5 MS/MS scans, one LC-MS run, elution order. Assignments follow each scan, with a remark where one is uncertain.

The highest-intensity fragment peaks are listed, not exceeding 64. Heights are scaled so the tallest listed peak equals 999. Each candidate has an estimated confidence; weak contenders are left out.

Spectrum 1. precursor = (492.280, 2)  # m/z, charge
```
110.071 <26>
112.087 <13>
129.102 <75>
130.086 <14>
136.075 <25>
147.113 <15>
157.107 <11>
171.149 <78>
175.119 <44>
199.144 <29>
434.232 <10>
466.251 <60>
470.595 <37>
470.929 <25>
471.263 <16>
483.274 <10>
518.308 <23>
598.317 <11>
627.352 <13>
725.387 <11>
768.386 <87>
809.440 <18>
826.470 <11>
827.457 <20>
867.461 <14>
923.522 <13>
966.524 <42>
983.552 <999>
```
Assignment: VVYRPHGR
Conf.: probable, 90%
PTMs: none
Peak annotations: 110.071 is imm H, 112.087 is imm R-NH3, 136.075 is imm Y, 157.107 is y(1)-H2O, 171.149 is a(2), 175.119 is y(1), 199.144 is b(2), 434.232 is y(7)-NH3 2+, 466.251 is y(4), 483.274 is prec-H2O 2+, 518.308 is b(4), 768.386 is y(6)-NH3, 809.440 is b(7), 867.461 is y(7)-NH3, 983.552 is prec

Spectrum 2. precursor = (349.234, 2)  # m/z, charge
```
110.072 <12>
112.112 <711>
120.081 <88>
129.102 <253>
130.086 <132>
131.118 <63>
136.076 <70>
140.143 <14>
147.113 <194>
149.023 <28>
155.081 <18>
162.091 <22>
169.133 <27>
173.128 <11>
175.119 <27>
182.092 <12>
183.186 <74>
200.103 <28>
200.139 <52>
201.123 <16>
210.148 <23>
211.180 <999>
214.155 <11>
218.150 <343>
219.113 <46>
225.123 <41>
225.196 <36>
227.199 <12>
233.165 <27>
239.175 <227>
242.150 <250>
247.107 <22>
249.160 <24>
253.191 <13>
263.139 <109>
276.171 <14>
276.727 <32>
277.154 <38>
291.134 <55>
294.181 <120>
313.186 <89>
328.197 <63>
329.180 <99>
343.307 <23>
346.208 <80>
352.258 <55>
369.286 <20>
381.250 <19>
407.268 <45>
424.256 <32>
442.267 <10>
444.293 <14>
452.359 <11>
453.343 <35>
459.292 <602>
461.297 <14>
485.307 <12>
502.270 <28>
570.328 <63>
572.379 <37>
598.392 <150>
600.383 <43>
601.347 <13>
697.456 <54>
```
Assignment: VALPVAK
Conf.: possible, 55%
Other candidates: VILPGAK - unlikely, 15%
Another sequence also explains some of the peaks.
Peak annotations, taking the likeliest candidate: 129.102 is y(1)-H2O, 130.086 is y(1)-NH3, 147.113 is y(1), 200.139 is y(2)-H2O, 201.123 is y(2)-NH3, 218.150 is y(2), 381.250 is b(4), 598.392 is y(6), 697.456 is prec

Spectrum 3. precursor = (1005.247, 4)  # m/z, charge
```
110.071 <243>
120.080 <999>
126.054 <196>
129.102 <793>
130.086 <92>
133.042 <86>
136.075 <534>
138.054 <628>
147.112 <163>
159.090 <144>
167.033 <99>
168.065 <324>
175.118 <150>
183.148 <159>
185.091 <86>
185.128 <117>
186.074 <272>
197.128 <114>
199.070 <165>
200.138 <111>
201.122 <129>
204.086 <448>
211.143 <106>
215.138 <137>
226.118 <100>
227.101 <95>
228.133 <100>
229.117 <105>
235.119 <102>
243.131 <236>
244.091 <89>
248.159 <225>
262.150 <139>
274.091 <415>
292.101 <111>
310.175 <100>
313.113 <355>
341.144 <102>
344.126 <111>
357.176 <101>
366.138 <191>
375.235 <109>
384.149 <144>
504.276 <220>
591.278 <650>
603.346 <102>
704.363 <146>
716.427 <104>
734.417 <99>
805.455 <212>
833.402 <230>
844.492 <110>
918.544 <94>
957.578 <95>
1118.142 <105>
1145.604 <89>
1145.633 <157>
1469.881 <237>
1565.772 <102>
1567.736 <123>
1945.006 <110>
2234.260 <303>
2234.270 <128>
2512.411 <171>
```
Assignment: KVFVGGLSPDTSEEQIKEYFGAFGEIENIELPMDTK
Conf.: possible, 60%
Peak annotations: 120.080 is imm F, 129.102 is y(1)-H2O, 130.086 is y(1)-NH3, 136.075 is imm Y, 147.112 is y(1), 211.143 is b(2)-NH3, 228.133 is int GGL, 248.159 is y(2), 344.126 is int PMD, 357.176 is int IEN, 375.235 is b(3), 591.278 is y(5), 704.363 is y(6), 833.402 is y(7)

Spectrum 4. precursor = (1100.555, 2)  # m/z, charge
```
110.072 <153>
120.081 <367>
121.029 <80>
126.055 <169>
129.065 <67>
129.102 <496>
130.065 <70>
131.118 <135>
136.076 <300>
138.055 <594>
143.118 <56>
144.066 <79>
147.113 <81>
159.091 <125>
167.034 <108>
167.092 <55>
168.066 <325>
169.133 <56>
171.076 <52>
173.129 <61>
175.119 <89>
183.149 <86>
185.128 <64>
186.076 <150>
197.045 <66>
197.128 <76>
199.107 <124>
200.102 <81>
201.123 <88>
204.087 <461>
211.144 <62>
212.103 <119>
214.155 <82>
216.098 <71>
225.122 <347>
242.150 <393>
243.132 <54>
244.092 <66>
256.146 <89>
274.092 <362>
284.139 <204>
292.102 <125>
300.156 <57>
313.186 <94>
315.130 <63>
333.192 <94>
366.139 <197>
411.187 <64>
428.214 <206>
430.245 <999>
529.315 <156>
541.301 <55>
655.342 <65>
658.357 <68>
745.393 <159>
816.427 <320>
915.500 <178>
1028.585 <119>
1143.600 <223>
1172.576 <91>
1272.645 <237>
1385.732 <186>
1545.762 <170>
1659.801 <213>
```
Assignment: LQADLNC(+57.02)LEDLVASEVPWK
Conf.: confident, 99%
PTMs: carbamidomethylation on C7
Peak annotations: 129.102 is y(1)-H2O, 147.113 is y(1), 159.091 is imm W, 169.133 is int VP-CO, 197.128 is int VP, 200.102 is int QA, 214.155 is a(2), 225.122 is b(2)-NH3, 242.150 is b(2), 256.146 is int PW-CO, 284.139 is int PW, 300.156 is int ADL, 313.186 is b(3), 315.130 is int QAD, 333.192 is y(2), 411.187 is b(4)-NH3, 428.214 is b(4), 430.245 is y(3), 529.315 is y(4), 541.301 is b(5), 655.342 is b(6), 658.357 is y(5), 745.393 is y(6), 816.427 is y(7), 915.500 is y(8), 1028.585 is y(9), 1143.600 is y(10), 1272.645 is y(11), 1385.732 is y(12), 1545.762 is y(13), 1659.801 is y(14)

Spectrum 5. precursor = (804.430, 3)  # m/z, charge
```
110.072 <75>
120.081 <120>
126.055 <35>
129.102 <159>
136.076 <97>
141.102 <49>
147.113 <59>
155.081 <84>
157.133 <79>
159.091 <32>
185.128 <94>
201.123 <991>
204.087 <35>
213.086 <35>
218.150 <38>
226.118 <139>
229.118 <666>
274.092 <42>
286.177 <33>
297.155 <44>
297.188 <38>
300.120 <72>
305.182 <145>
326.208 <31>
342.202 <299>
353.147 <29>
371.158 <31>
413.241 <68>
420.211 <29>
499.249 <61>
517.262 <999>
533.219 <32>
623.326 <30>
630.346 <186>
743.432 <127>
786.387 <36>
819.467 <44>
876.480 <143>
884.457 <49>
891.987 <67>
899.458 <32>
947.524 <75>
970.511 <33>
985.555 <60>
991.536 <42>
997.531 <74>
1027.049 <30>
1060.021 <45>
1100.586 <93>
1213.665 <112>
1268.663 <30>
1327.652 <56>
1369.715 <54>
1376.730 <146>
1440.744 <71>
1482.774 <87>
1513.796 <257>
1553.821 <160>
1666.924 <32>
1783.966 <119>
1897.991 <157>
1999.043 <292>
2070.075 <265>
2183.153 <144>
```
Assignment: unidentified

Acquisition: Sampled organism(s): Homo sapiens. For digestion, trypsin was used. Run on Q Exactive.